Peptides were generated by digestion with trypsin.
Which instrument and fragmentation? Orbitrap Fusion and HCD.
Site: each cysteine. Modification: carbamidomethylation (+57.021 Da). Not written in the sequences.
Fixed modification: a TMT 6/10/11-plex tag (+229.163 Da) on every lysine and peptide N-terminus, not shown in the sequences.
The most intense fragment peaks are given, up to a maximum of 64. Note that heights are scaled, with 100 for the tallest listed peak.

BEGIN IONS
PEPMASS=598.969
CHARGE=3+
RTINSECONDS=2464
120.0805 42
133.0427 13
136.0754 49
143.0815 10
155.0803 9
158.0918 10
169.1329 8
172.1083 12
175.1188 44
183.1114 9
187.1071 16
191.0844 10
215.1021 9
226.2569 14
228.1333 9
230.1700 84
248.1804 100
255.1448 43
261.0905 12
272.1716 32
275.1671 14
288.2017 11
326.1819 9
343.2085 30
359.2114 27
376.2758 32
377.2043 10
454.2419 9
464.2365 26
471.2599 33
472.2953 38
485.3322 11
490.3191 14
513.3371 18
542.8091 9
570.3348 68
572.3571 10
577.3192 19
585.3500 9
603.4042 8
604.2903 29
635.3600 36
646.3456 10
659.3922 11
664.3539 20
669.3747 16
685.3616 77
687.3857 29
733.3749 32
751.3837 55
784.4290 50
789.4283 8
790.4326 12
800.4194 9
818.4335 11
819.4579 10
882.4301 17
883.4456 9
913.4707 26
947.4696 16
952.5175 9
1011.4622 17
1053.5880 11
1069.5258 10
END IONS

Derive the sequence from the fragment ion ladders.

Precursor (3+) at m/z 598.969: neutral mass 1793.885 Da.

Here is the y series, read from the C-terminus and starting from water plus a proton (19.018):
y1 175.1188: +156.1010 = R
y2 272.1716: +97.0528 = P
y3 343.2085: +71.0369 = A
y5 570.3348: +227.1263 = a mass that would fit A + R, or L/I + N, or Q + V
y6 685.3616: +115.0268 = D
y7 784.4290: +99.0674 = V
y8 913.4707: +129.0417 = E
Last y ion to MH+: 881.42 = a gap that this step does not resolve

Beginning at a proton (1.007), read the b ions from the N-terminus:
b1 377.2043: +376.1970 = M(+15.99) with the terminal +229.16
b2 464.2365: +87.0322 = S
b3 577.3192: +113.0827 = L/I
b4 664.3539: +87.0347 = S
b5 751.3837: +87.0298 = S
b6 882.4301: +131.0464 = M
b7 1011.4622: +129.0321 = E

That gives M[+15.9949]SLSSMEVD{227.1263}APR; these steps do not settle the rest. Leu and Ile weigh the same, so both are written L.

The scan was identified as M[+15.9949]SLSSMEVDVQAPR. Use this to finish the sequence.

227.1263: VQ, 227.127 by calculation
The whole peptide comes to 1793.885 Da, against 1793.885 measured.

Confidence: 0.99
Annotated peaks:
158.0918 → y1-NH3
172.1083 → y3++
175.1188 → y1
187.1071 → internal-VD-CO
215.1021 → internal-VD
228.1333 → internal-VQ
230.1700 → cleaved tag
255.1448 → y2-NH3
261.0905 → internal-ME
272.1716 → y2
326.1819 → y3-NH3
343.2085 → y3
377.2043 → b1
454.2419 → y4-NH3
464.2365 → b2
570.3348 → y5
577.3192 → b3
646.3456 → b4-H2O
664.3539 → b4
685.3616 → y6
687.3857 → b5-CH4SO
733.3749 → b5-H2O
751.3837 → b5
784.4290 → y7
882.4301 → b6
913.4707 → y8
947.4696 → b7-CH4SO
1011.4622 → b7